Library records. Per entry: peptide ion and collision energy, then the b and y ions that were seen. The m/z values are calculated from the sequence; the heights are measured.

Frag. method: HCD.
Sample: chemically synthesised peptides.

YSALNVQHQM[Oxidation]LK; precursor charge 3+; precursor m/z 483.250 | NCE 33
147.11	76	y1
251.10	42	b2
260.20	23	y2
322.14	4	b3
336.68	7	y5++
400.71	4	y6++
407.23	35	y3
450.24	20	y7++
507.26	56	y8++
535.29	32	y4
549.27	4	b5
563.81	45	y9++
599.32	32	y10++
642.84	30	y11++
672.35	100	y5
800.41	74	y6
899.48	48	y7
1013.52	65	y8
1126.60	7	y9

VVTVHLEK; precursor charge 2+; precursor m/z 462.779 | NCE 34
147.11	14	y1
199.14	26	b2
263.65	3	y4++
276.16	6	y2
300.19	4	b3
313.19	3	y5++
363.71	6	y6++
389.24	19	y3
399.26	1	b4
413.25	6	y7++
526.30	49	y4
536.32	2	b5
625.37	15	y5
649.40	1	b6
726.41	100	y6
778.45	1	b7
825.48	26	y7

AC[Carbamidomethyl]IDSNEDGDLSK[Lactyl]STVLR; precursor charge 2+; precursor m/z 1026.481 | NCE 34
175.12	50	y1
288.20	39	y2
387.27	15	y3
488.32	20	y4
575.35	61	y5
775.47	39	y6
862.50	75	y7
975.58	77	y8
1090.61	20	y9
1147.63	100	y10
1262.66	91	y11
1391.70	44	y12
1505.74	46	y13
1592.78	45	y14
1707.80	43	y15
1820.89	12	y16

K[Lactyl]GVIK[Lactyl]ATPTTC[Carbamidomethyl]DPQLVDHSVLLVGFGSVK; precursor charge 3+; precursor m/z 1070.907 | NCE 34
147.11	6	y1
246.18	4	y2
258.14	29	b2
333.21	4	y3
357.21	100	b3
371.23	1	b6++
390.23	10	y4
470.30	15	b4
537.30	5	y5
594.32	30	y6
670.41	3	b5
693.39	14	y7
741.45	3	b6
785.45	1	y15++
806.48	10	y8
842.50	3	b7
898.01	14	y17++
919.56	9	y9
955.52	1	y18++
1018.63	5	y10
1105.66	10	y11
1242.72	10	y12
1357.75	11	y13
1456.82	6	y14
1569.90	3	y15
1795.01	11	y17
1910.04	2	y18

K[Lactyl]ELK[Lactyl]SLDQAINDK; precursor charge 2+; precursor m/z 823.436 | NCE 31
147.11	42	y1
262.14	23	y2
330.17	100	b2
376.18	42	y3
422.24	1	b6++
443.25	72	b3
489.27	19	y4
560.30	17	y5
579.31	2	b9++
602.31	3	y10++
658.86	8	y11++
688.36	20	y6
723.38	4	y12++
803.39	26	y7
916.47	24	y8
1003.51	60	y9
1086.57	2	b8
1157.60	6	b9
1203.62	32	y10
1270.69	3	b10
1316.71	18	y11
1384.73	2	b11
1445.75	1	y12

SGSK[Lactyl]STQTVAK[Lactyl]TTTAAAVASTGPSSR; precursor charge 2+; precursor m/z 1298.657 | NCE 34
175.12	33	y1
503.26	46	y5
691.34	39	y7
762.37	79	y8
861.44	30	y9
932.48	53	y10
1003.52	58	y11
1175.60	30	y13
1276.65	58	y14
1377.70	93	y15
1577.81	46	y16
1648.85	100	y17
1848.97	38	y19

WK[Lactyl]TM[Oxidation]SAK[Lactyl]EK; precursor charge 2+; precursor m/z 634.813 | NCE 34
147.11	28	y1
276.16	23	y2
387.20	32	b2
476.27	32	y3
488.25	8	b3
541.77	5	y8++
547.31	15	y4
634.34	32	y5
781.38	20	y6
793.35	3	b6
882.42	100	y7
1082.54	31	y8

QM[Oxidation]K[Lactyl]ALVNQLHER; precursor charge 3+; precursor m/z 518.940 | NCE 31
175.12	54	y1
276.10	11	b2
277.66	10	y4++
304.16	16	y2
398.71	37	y6++
441.22	100	y3
448.24	11	y7++
504.78	10	y8++
540.30	28	y9++
547.25	15	b4
554.30	48	y4
640.36	16	y10++
660.34	17	b5
682.36	11	y5
759.41	8	b6
796.41	57	y6
895.47	13	y7
1008.56	6	y8

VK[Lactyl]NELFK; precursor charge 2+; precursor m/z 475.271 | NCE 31
147.11	65	y1
294.18	57	y2
300.19	44	b2
407.27	21	y3
414.23	12	b3
425.74	11	y6++
536.31	11	y4
543.28	23	b4
650.35	94	y5
656.36	7	b5
803.43	1	b6
850.47	100	y6